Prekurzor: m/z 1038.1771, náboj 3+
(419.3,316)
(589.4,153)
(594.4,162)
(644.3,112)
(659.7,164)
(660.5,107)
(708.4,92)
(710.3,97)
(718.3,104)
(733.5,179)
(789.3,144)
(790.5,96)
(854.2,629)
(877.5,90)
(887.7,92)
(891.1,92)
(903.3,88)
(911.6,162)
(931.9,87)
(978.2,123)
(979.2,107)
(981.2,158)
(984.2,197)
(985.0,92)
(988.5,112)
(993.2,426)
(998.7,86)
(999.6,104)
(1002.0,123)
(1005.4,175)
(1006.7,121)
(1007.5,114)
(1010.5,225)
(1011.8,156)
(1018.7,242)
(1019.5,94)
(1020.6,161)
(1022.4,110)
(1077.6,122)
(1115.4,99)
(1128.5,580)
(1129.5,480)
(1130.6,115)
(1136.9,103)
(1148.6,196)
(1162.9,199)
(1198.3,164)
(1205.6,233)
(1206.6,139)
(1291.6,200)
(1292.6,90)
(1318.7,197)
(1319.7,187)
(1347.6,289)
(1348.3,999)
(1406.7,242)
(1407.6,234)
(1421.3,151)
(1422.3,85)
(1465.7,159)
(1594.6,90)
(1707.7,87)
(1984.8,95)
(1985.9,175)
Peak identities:
m/z 419.3: y3 +M(ox)PR
m/z 589.4: y5 +GI
m/z 718.3: y6 +E
m/z 789.3: y7 +A
m/z 1128.5: y10 +PEI
m/z 1291.6: y11 +Y
m/z 1406.7: y12 +D
m/z 877.5: b6
m/z 1005.4: b7 +Q
m/z 1205.6: b9 +SL
m/z 1318.7: b10 +L
m/z 1465.7: b11 +F
m/z 733.5: b11^2
m/z 854.2: b13^2 +QI
m/z 911.6: b14^2 +D
m/z 1984.8: b15 +Y
m/z 993.2: b15^2
m/z 1162.9: b18^2 +PEI
m/z 1198.3: b19^2 +A
m/z 1347.6: b22^2 +EGI
m/z 1421.3: b23^2 +M(ox)
m/z 1002.0: y17-H2O^2
m/z 984.2: b15-H2O^2
m/z 1129.5: y10 isotope
m/z 1206.6: b9 isotope
m/z 1292.6: y11 isotope
m/z 1319.7: b10 isotope
m/z 1407.6: y12 isotope
Best candidate: (tmt)-DSEMGQQSLLFQIDYPEIAEGIM(ox)PR, very high, 99%
Mods: a TMT 6/10/11-plex tag on the N-terminus and oxidation on M23
Molecular formula: C133[13C]4H215N32[15N]O45S2
Error: -0.0 ppm
Share of listed intensity explained: 55%
Bonds covered: 13 of 24
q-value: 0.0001
From protein: Splicing factor 3A subunit 2 (SF3A2, Q15428)
Location: 124-148
Neutral mass: 3111.509 Da
Order taken from the database: D1-Q6, S8-L9, Q12-I13, P16-I18, G21-I22, P24-R25

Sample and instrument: Species of origin: Homo sapiens. Experimental condition: fraction: 5. Protease: trypsin. Acquisition: CID on Orbitrap Fusion Lumos. Fragment masses are of low resolution, good to about 0.5 m/z.